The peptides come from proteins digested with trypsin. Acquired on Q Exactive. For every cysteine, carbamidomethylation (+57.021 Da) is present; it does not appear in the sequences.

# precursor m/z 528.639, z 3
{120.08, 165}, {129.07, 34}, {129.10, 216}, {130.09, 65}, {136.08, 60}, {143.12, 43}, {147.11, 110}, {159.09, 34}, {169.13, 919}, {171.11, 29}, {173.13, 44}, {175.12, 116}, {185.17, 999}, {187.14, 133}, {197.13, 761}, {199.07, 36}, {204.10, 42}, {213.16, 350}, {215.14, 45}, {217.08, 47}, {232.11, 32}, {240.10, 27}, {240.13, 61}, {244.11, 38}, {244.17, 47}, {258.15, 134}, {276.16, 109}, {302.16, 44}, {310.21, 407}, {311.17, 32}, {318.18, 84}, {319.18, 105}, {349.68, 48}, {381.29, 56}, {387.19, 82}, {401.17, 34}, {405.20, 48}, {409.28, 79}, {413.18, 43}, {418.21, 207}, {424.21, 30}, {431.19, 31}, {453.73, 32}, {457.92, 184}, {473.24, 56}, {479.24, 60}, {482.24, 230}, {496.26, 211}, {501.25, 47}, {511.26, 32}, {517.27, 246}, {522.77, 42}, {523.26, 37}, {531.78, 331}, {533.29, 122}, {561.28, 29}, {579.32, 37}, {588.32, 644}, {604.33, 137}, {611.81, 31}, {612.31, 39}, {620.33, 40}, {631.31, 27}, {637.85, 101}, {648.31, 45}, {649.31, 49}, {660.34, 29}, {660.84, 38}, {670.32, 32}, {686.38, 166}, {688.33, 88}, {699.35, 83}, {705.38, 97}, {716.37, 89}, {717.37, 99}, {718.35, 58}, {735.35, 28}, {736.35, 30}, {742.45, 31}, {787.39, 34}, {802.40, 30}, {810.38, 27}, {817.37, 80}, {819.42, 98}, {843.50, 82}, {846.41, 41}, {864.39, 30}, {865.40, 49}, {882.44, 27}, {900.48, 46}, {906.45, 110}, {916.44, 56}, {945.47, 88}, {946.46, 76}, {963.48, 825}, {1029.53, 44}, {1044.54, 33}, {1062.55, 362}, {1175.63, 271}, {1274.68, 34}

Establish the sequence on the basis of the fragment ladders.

The precursor is at m/z 528.639, its charge is 3+, and its neutral mass is 1582.895 Da.

Starting from water plus a proton (19.018), the y series reads from the C-terminus:
y1 147.11: +128.09 = K
y2 276.16: +129.05 = E
y3 405.20: +129.04 = E
y4 533.29: +128.09 = K
y5 604.33: +71.04 = A
y6 705.38: +101.05 = T
y7 819.42: +114.04 = N
y8 906.45: +87.03 = S
y9 963.48: +57.03 = G
y10 1062.55: +99.07 = V
y11 1175.63: +113.08 = L/I
From the final y ion to the whole peptide (MH+): 408.27 = unidentified residues

b fragments, read from the N-terminus, starting with one proton (1.007):
b2 213.16: +212.15 = possibly L/I + V (order not shown)
b3 310.21: +97.05 = P
b4 409.28: +99.07 = V

Reading, N- to C-terminus: [212.15 Da]PVLVGSNTAKEEK (unresolved stretches are given as masses). Leu and Ile weigh the same, so both are written L.

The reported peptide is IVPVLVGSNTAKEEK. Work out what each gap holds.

212.15 Da is IV, whose residues add up to 212.152.
The whole peptide comes to 1582.893 Da, against 1582.895 measured.

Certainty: almost certain
Fragment annotation: 129.10 y1-H2O, 130.09 y1-NH3, 147.11 y1, 169.13 internal VP-CO, 185.17 a2, 197.13 internal VP, 213.16 b2, 258.15 y2-H2O, 276.16 y2, 310.21 b3, 381.29 a4, 387.19 y3-H2O, 405.20 y3, 409.28 b4, 453.73 y8 2+, 457.92 y13 3+, 473.24 y9-H2O 2+, 482.24 y9 2+, 522.77 y10-H2O 2+, 523.26 y10-NH3 2+, 531.78 y10 2+, 533.29 y4, 579.32 y11-H2O 2+, 588.32 y11 2+, 604.33 y5, 637.85 y12 2+, 686.38 y13 2+, 705.38 y6, 802.40 y7-NH3, 819.42 y7, 906.45 y8, 945.47 y9-H2O, 946.46 y9-NH3, 963.48 y9, 1044.54 y10-H2O, 1062.55 y10, 1175.63 y11